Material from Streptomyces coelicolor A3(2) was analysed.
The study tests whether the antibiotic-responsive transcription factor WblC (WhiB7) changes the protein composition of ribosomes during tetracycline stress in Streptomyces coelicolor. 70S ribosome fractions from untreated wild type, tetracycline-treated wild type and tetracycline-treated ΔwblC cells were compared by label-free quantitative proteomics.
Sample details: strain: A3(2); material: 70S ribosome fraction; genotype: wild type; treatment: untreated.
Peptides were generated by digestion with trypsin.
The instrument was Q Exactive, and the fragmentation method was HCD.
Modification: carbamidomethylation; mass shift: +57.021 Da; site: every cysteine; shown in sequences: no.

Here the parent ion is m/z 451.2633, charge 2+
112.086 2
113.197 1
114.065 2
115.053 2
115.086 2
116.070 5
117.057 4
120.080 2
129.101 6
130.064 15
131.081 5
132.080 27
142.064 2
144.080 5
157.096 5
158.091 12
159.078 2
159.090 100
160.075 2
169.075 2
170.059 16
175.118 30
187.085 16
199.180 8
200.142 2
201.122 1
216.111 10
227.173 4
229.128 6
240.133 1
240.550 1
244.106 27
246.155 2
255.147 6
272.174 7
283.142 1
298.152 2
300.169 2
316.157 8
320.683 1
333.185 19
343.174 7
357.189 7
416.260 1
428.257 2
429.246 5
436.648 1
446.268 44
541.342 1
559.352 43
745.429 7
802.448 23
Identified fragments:
ion	m/z
y(1) +R	175.118
y(2) +A	246.155
y(3) +S	333.185
y(4) +I	446.268
y(5) +L	559.352
y(6) +W	745.429
y(7) +G	802.448
b(2) +VG	157.096
b(3) +W	343.174
y(1)-NH3	158.091
y(2)-NH3	229.128
y(3)-NH3	316.157
y(4)-H2O	428.257
y(4)-NH3	429.246
y(5)-H2O	541.342
a(2)	129.101
LI-CO internal	199.180
IS internal	201.122
GW-CO internal	216.111
LI internal	227.173
GW internal	244.106
WL-CO internal	272.174
WL internal	300.169
GWL internal	357.189
imm R-NH3	112.086
imm W	159.090
Sequences that fit:
- VGWLISAR: near certain
Formula: C42H68N12O10 | Calculated mass: 900.5181 Da | Matched intensity: 75% | Cleavages seen: 7 of 7 | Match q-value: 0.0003 | Taxon: Streptomyces coelicolor | Order taken from the database: none